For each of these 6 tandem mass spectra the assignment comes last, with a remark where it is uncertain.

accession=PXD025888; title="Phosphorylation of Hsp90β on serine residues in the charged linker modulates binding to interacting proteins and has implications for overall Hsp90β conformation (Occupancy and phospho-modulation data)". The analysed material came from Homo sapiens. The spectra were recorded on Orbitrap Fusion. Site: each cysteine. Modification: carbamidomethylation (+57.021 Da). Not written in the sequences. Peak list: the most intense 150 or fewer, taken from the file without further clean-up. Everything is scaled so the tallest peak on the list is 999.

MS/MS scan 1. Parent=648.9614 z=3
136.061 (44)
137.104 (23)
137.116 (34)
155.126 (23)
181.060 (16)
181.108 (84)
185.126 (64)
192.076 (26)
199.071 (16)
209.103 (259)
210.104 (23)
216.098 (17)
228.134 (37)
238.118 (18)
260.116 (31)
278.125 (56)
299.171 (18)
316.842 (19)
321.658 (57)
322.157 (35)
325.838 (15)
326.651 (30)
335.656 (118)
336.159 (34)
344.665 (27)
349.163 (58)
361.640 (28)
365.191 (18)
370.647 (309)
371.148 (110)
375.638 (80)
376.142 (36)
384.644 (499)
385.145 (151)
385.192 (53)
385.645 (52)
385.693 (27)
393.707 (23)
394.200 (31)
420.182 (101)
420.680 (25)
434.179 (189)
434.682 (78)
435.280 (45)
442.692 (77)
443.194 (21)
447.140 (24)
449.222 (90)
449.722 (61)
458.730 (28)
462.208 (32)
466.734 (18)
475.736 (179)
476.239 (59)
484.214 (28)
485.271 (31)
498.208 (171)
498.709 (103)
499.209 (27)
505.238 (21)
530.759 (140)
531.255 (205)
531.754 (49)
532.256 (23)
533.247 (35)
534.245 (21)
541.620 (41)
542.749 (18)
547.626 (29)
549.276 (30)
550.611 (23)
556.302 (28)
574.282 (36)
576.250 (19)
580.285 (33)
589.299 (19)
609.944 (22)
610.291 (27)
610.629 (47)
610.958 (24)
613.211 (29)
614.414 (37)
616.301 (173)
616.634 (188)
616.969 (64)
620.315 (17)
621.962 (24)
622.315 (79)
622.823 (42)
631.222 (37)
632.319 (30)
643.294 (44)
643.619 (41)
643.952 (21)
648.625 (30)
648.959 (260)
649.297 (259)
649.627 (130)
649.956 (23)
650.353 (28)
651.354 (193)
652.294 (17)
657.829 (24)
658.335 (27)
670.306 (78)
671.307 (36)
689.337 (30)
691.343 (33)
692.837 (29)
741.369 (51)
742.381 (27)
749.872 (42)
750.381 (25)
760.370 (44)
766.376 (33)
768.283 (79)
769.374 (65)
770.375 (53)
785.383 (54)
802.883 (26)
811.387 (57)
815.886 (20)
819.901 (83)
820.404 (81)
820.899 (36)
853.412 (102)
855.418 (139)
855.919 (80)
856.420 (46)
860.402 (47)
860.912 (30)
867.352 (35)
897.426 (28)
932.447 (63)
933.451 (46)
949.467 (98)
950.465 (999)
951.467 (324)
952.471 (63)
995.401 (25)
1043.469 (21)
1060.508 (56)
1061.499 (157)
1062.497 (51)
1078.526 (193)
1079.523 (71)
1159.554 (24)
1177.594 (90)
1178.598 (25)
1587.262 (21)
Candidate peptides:
* HAS(+79.97)APSHVQPSDSEK(+8.01)NR(+10.01) (confident, 99%)
Cleavages seen: 13 of 16
From protein: TBC1 domain family member 4 (TBC1D4, O60343)
Position in protein: 339-355
Peaks accounted for:
| m/z | ion |
|---|---|
| 185.126 | y1 |
| 299.171 | y2 |
| 435.280 | y3 |
| 651.354 | y5 |
| 766.376 | y6 |
| 853.412 | y7 |
| 950.465 | y8 |
| 475.736 | y8++ |
| 1078.526 | y9 |
| 1177.594 | y10 |
| 589.299 | y10++ |
| 657.829 | y11++ |
| 749.872 | y13++ |
| 785.383 | y14++ |
| 209.103 | b2 |
| 447.140 | b4 |
| 631.222 | b6 |
| 768.283 | b7 |
| 384.644 | b7++ |
| 867.352 | b8 |
| 434.179 | b8++ |
| 995.401 | b9 |
| 498.208 | b9++ |
| 932.447 | y8-H2O |
| 466.734 | y8-H2O++ |
| 1060.508 | y9-H2O |
| 1061.499 | y9-NH3 |
| 530.759 | y9-H2O++ |
| 531.255 | y9-NH3++ |
| 692.837 | y12-NH3++ |
| 819.901 | y15-H3PO4++ |
| 855.418 | y16-H3PO4++ |
| 278.125 | b3-H3PO4 |
| 349.163 | b4-H3PO4 |
| 533.247 | b6-H3PO4 |
| 613.211 | b6-H2O |
| 670.306 | b7-H3PO4 |
| 335.656 | b7-H3PO4++ |
| 375.638 | b7-H2O++ |
| 769.374 | b8-H3PO4 |
| 385.192 | b8-H3PO4++ |
| 897.426 | b9-H3PO4 |
| 449.222 | b9-H3PO4++ |
| 181.108 | a2 |
| 616.301 | precursor-H3PO4+++ |
| 648.959 | precursor+++ |
| 228.134 | VQ internal |
| 322.157 | PSH internal |
| 365.191 | HVQ internal |
| 549.276 | PSHVQ internal |
| 652.294 | PSDSEK(+8.01) internal |
| 210.104 | b2 M+1 |
| 336.159 | b7-H3PO4++ M+1 |
| 376.142 | b7-H2O++ M+1 |
| 385.145 | b7++ M+1 |
| 385.645 | b7++ M+2 |
| 385.693 | b8-H3PO4++ M+1 |
| 434.682 | b8++ M+1 |
| 449.722 | b9-H3PO4++ M+1 |
| 476.239 | y8++ M+1 |
| 498.709 | b9++ M+1 |
| 499.209 | b9++ M+2 |
| 531.754 | y9-NH3++ M+1 |
| 532.256 | y9-NH3++ M+2 |
| 534.245 | b6-H3PO4 M+1 |
| 616.634 | precursor-H3PO4+++ M+1 |
| 616.969 | precursor-H3PO4+++ M+2 |
| 649.297 | precursor+++ M+1 |
| 649.627 | precursor+++ M+2 |
| 649.956 | precursor+++ M+3 |
| 658.335 | y11++ M+1 |
| 671.307 | b7-H3PO4 M+1 |
| 750.381 | y13++ M+1 |
| 770.375 | b8-H3PO4 M+1 |
| 820.404 | y15-H3PO4++ M+1 |
| 820.899 | y15-H3PO4++ M+2 |
| 855.919 | y16-H3PO4++ M+1 |
| 856.420 | y16-H3PO4++ M+2 |
| 933.451 | y8-H2O M+1 |
| 951.467 | y8 M+1 |
| 952.471 | y8 M+2 |
| 1062.497 | y9-NH3 M+1 |
| 1079.523 | y9 M+1 |
| 1178.598 | y10 M+1 |

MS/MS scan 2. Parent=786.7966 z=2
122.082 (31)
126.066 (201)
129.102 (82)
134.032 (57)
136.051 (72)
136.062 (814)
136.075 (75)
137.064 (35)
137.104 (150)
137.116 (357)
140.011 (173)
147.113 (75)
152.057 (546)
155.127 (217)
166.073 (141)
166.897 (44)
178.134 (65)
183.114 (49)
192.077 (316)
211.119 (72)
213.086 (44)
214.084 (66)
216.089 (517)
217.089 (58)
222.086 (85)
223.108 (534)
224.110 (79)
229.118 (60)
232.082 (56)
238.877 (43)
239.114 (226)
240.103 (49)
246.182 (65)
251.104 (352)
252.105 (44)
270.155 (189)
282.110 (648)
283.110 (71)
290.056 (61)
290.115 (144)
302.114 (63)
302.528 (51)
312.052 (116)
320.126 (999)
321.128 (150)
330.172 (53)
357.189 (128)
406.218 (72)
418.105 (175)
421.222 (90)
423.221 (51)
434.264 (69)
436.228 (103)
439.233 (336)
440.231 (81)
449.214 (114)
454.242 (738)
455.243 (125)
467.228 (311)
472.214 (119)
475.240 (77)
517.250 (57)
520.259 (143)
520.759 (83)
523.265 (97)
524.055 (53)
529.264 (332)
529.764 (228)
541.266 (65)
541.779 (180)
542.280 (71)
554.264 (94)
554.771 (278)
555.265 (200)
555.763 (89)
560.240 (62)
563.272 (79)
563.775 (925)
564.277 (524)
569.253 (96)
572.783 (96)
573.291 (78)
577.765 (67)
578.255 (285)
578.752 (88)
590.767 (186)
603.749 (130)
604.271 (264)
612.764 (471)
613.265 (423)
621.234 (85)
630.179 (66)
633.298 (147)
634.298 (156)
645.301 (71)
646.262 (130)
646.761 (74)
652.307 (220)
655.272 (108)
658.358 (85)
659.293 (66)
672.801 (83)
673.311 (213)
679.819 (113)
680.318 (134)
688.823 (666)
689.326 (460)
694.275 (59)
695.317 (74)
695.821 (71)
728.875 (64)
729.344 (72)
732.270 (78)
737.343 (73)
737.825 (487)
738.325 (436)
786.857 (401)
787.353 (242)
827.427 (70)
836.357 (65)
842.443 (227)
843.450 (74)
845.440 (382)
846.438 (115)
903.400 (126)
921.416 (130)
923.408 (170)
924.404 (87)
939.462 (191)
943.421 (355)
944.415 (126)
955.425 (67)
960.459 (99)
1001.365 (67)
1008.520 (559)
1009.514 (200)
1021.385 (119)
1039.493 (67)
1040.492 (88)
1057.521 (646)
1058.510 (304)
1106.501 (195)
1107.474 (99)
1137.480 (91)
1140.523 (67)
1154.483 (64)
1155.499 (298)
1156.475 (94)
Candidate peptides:
* SYS(+79.97)PDGK(+8.01)ES(+79.97)PSDK(+8.01) (confident, 99%)
Cleavages seen: 8 of 12
From protein: Matrin-3 (MATR3, P43243)
Position in protein: 596-608
Peaks accounted for:
| m/z | ion |
|---|---|
| 155.127 | y1 |
| 270.155 | y2 |
| 357.189 | y3 |
| 454.242 | y4 |
| 621.234 | y5 |
| 943.421 | y8 |
| 472.214 | y8++ |
| 1155.499 | y10 |
| 578.255 | y10++ |
| 251.104 | b2 |
| 418.105 | b3 |
| 630.179 | b5 |
| 137.116 | y1-H2O |
| 436.228 | y4-H2O |
| 523.265 | y5-H3PO4 |
| 652.307 | y6-H3PO4 |
| 732.270 | y6-H2O |
| 845.440 | y8-H3PO4 |
| 423.221 | y8-H3PO4++ |
| 960.459 | y9-H3PO4 |
| 1057.521 | y10-H3PO4 |
| 1137.480 | y10-H2O |
| 529.264 | y10-H3PO4++ |
| 569.253 | y10-H2O++ |
| 612.764 | y11-H3PO4++ |
| 320.126 | b3-H3PO4 |
| 1021.385 | b9-H3PO4 |
| 223.108 | a2 |
| 737.825 | precursor-H3PO4++ |
| 406.218 | PDGK(+8.01) internal |
| 136.075 | imm. Y |
| 224.110 | a2 M+1 |
| 252.105 | b2 M+1 |
| 321.128 | b3-H3PO4 M+1 |
| 455.243 | y4 M+1 |
| 529.764 | y10-H3PO4++ M+1 |
| 578.752 | y10++ M+1 |
| 613.265 | y11-H3PO4++ M+1 |
| 738.325 | precursor-H3PO4++ M+1 |
| 846.438 | y8-H3PO4 M+1 |
| 944.415 | y8 M+1 |
| 1058.510 | y10-H3PO4 M+1 |

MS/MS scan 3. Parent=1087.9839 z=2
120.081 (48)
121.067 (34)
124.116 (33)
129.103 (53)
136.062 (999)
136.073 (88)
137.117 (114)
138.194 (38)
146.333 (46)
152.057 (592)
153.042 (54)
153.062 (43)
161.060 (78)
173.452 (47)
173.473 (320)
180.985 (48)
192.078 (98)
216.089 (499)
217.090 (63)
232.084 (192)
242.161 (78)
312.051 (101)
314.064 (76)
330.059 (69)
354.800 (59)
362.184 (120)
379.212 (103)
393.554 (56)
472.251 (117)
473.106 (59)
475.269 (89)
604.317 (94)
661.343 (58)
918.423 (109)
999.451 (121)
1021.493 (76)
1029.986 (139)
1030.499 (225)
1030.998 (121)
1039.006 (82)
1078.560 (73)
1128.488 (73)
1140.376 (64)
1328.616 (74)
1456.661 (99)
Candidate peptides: none found

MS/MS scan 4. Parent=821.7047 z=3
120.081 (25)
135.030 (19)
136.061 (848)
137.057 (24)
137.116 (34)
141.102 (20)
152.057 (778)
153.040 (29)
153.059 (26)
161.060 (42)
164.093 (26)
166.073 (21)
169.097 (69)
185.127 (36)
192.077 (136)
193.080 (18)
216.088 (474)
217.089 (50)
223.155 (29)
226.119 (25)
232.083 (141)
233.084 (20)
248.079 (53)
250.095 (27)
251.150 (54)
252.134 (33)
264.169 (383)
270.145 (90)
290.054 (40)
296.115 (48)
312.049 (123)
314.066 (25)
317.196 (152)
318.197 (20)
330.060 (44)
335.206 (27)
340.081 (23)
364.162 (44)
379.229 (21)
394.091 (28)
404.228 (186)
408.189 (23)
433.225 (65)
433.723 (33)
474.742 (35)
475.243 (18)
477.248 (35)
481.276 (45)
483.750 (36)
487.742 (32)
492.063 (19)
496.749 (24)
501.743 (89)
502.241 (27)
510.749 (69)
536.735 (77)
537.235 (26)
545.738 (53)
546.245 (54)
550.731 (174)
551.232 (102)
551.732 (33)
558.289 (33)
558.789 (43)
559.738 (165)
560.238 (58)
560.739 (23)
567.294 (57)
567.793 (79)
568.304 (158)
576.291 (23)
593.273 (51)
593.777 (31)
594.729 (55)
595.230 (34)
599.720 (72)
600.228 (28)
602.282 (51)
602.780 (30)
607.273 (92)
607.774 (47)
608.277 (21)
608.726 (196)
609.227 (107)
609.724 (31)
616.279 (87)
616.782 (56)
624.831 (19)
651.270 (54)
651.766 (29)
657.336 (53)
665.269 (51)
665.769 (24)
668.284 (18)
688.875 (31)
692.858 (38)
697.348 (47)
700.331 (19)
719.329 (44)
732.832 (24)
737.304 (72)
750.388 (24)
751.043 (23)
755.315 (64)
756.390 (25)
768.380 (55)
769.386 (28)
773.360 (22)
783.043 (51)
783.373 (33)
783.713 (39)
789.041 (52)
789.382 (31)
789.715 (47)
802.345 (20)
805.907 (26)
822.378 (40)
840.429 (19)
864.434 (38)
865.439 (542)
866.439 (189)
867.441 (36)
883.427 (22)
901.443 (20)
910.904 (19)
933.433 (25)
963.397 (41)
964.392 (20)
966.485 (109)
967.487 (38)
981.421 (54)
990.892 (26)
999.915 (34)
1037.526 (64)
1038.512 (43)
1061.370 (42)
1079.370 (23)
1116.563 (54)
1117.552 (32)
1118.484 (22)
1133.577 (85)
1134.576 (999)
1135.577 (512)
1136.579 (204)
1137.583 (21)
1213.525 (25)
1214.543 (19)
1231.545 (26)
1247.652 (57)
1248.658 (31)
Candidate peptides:
* R(+10.01)PAS(+79.97)PSS(+79.97)PEHLPATPAESPAQR(+10.01) (tentative, 55%)
* R(+10.01)PASPS(+79.97)S(+79.97)PEHLPATPAESPAQR(+10.01) (doubtful, 20%)
* R(+10.01)PAS(+79.97)PS(+79.97)SPEHLPATPAESPAQR(+10.01) (doubtful, 20%)
From protein: Sin3 histone deacetylase corepressor complex component SDS3 (SUDS3, Q9H7L9)
Position in protein: 231-252
Peaks accounted for, taking the likeliest candidate:
| m/z | ion |
|---|---|
| 185.127 | y1 |
| 481.276 | y4 |
| 568.304 | y5 |
| 697.348 | y6 |
| 768.380 | y7 |
| 865.439 | y8 |
| 433.225 | y8++ |
| 966.485 | y9 |
| 483.750 | y9++ |
| 1037.526 | y10 |
| 1134.576 | y11 |
| 567.793 | y11++ |
| 1247.652 | y12 |
| 692.858 | y13++ |
| 805.907 | y15++ |
| 264.169 | b2 |
| 335.206 | b3 |
| 1079.370 | b9 |
| 608.726 | b10++ |
| 665.269 | b11++ |
| 750.388 | y7-H2O |
| 474.742 | y9-H2O++ |
| 510.749 | y10-NH3++ |
| 1116.563 | y11-H2O |
| 1117.552 | y11-NH3 |
| 558.789 | y11-H2O++ |
| 840.429 | y16-H3PO4++ |
| 317.196 | b3-H2O |
| 404.228 | b4-H3PO4 |
| 668.284 | b6-H2O |
| 755.315 | b7-H3PO4 |
| 1061.370 | b9-H2O |
| 559.738 | b10-H3PO4++ |
| 599.720 | b10-H2O++ |
| 1231.545 | b11-H3PO4 |
| 616.279 | b11-H3PO4++ |
| 700.331 | b13-H3PO4++ |
| 789.041 | precursor-H3PO4+++ |
| 141.102 | PA-CO internal |
| 169.097 | PA internal |
| 223.155 | HL-CO internal |
| 251.150 | HL internal |
| 252.134 | PAT-H2O internal |
| 270.145 | PAT internal |
| 364.162 | PEH internal |
| 477.248 | PEHL internal |
| 318.197 | b3-H2O M+1 |
| 433.723 | y8++ M+1 |
| 475.243 | y9-H2O++ M+1 |
| 560.238 | b10-H3PO4++ M+1 |
| 560.739 | b10-H3PO4++ M+2 |
| 600.228 | b10-H2O++ M+1 |
| 609.227 | b10++ M+1 |
| 609.724 | b10++ M+2 |
| 616.782 | b11-H3PO4++ M+1 |
| 665.769 | b11++ M+1 |
| 769.386 | y7 M+1 |
| 789.382 | precursor-H3PO4+++ M+1 |
| 789.715 | precursor-H3PO4+++ M+2 |
| 866.439 | y8 M+1 |
| 867.441 | y8 M+2 |
| 967.487 | y9 M+1 |
| 1038.512 | y10 M+1 |
| 1135.577 | y11 M+1 |
| 1136.579 | y11 M+2 |
| 1137.583 | y11 M+3 |
| 1248.658 | y12 M+1 |

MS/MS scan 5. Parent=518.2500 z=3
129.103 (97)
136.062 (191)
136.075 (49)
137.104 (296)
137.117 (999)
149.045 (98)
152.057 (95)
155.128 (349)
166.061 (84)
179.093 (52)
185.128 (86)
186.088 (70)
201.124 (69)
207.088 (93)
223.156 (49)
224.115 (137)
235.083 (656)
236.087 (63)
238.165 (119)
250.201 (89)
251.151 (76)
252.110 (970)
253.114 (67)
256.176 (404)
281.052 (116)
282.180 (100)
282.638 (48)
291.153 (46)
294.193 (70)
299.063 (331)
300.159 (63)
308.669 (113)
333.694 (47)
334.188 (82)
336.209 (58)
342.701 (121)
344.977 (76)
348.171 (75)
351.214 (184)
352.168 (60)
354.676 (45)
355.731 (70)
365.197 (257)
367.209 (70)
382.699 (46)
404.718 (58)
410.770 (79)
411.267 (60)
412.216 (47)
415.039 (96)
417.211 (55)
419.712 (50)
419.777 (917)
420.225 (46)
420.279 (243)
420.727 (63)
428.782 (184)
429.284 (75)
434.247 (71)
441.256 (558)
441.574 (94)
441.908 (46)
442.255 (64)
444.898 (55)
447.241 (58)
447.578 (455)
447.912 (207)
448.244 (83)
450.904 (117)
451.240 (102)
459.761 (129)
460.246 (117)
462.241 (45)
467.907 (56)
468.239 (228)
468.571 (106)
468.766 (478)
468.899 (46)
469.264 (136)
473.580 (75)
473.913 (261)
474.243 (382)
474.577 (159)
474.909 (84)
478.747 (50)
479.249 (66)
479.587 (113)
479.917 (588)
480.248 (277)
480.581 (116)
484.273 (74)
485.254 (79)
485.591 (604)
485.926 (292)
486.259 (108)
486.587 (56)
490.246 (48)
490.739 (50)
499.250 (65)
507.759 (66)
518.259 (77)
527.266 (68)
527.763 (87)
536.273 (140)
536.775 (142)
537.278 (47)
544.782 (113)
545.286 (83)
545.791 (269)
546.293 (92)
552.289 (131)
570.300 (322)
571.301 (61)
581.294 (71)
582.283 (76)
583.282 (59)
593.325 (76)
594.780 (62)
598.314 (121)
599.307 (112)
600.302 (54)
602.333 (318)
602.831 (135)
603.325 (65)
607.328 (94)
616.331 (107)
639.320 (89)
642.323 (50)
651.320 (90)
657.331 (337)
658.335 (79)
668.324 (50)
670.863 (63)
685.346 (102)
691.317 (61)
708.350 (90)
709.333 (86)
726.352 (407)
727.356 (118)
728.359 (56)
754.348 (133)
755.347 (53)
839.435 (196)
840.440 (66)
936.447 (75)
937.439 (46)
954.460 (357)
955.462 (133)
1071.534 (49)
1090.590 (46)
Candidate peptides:
* NHLK(+8.01)DLS(+79.97)SEGQTK(+8.01) (fairly confident, 90%)
* NHLK(+8.01)DLSS(+79.97)EGQTK(+8.01) (doubtful, 5%)
Cleavages seen: 8 of 12
From protein: Centromere protein Q (CENPQ, Q7L2Z9)
Position in protein: 44-56
Peaks accounted for, taking the likeliest candidate:
| m/z | ion |
|---|---|
| 155.128 | y1 |
| 256.176 | y2 |
| 441.256 | y4 |
| 570.300 | y5 |
| 657.331 | y6 |
| 594.780 | y10++ |
| 651.320 | y11++ |
| 252.110 | b2 |
| 365.197 | b3 |
| 616.331 | b5 |
| 308.669 | b5++ |
| 137.117 | y1-H2O |
| 238.165 | y2-H2O |
| 367.209 | y3-NH3 |
| 552.289 | y5-H2O |
| 639.320 | y6-H2O |
| 726.352 | y7-H3PO4 |
| 839.435 | y8-H3PO4 |
| 420.225 | y8-H3PO4++ |
| 954.460 | y9-H3PO4 |
| 545.791 | y10-H3PO4++ |
| 602.333 | y11-H3PO4++ |
| 670.863 | y12-H3PO4++ |
| 235.083 | b2-NH3 |
| 348.171 | b3-NH3 |
| 484.273 | b4-NH3 |
| 599.307 | b5-NH3 |
| 300.159 | b5-NH3++ |
| 507.759 | b9-H3PO4++ |
| 1071.534 | b10-H3PO4 |
| 536.273 | b10-H3PO4++ |
| 600.302 | b11-H3PO4++ |
| 224.115 | a2 |
| 485.591 | precursor-H3PO4+++ |
| 518.259 | precursor+++ |
| 186.088 | GQ internal |
| 223.156 | HL-CO internal |
| 250.201 | LK(+8.01) internal |
| 251.151 | HL internal |
| 236.087 | b2-NH3 M+1 |
| 253.114 | b2 M+1 |
| 442.255 | y4 M+1 |
| 485.926 | precursor-H3PO4+++ M+1 |
| 486.259 | precursor-H3PO4+++ M+2 |
| 486.587 | precursor-H3PO4+++ M+3 |
| 536.775 | b10-H3PO4++ M+1 |
| 537.278 | b10-H3PO4++ M+2 |
| 546.293 | y10-H3PO4++ M+1 |
| 571.301 | y5 M+1 |
| 602.831 | y11-H3PO4++ M+1 |
| 603.325 | y11-H3PO4++ M+2 |
| 658.335 | y6 M+1 |
| 727.356 | y7-H3PO4 M+1 |
| 728.359 | y7-H3PO4 M+2 |
| 840.440 | y8-H3PO4 M+1 |
| 955.462 | y9-H3PO4 M+1 |

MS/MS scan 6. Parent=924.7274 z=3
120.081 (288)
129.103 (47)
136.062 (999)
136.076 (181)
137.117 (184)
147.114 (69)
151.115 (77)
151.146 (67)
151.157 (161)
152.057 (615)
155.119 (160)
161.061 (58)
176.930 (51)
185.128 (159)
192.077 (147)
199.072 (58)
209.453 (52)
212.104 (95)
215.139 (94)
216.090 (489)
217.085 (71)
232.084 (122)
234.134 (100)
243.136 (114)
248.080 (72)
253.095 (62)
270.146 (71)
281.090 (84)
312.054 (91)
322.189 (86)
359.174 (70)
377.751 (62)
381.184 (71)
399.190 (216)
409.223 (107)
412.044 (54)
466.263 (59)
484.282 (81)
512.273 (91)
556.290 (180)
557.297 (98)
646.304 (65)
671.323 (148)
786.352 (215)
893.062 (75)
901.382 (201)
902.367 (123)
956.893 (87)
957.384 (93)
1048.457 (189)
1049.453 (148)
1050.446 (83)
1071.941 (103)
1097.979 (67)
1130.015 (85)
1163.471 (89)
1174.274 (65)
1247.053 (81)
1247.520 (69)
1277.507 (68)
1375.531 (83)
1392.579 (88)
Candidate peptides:
* S(+79.97)LSEINK(+8.01)PNFYNNDFDDDFSHR(+10.01) (tentative, 60%)
* SLS(+79.97)EINK(+8.01)PNFYNNDFDDDFSHR(+10.01) (doubtful, 35%)
From protein: Deoxynucleotidyltransferase terminal-interacting protein 2 (DNTTIP2, Q5QJE6)
Position in protein: 251-272
Peaks accounted for, taking the likeliest candidate:
| m/z | ion |
|---|---|
| 185.128 | y1 |
| 322.189 | y2 |
| 409.223 | y3 |
| 556.290 | y4 |
| 671.323 | y5 |
| 786.352 | y6 |
| 901.382 | y7 |
| 1048.457 | y8 |
| 1163.471 | y9 |
| 1277.507 | y10 |
| 956.893 | y15++ |
| 281.090 | b2 |
| 1130.015 | y18-NH3++ |
| 270.146 | b3-H3PO4 |
| 399.190 | b4-H3PO4 |
| 512.273 | b5-H3PO4 |
| 253.095 | a2 |
| 359.174 | PNF internal |
| 120.081 | imm. F |
| 136.076 | imm. Y |
| 557.297 | y4 M+1 |
| 957.384 | y15++ M+1 |
| 1049.453 | y8 M+1 |
| 1050.446 | y8 M+2 |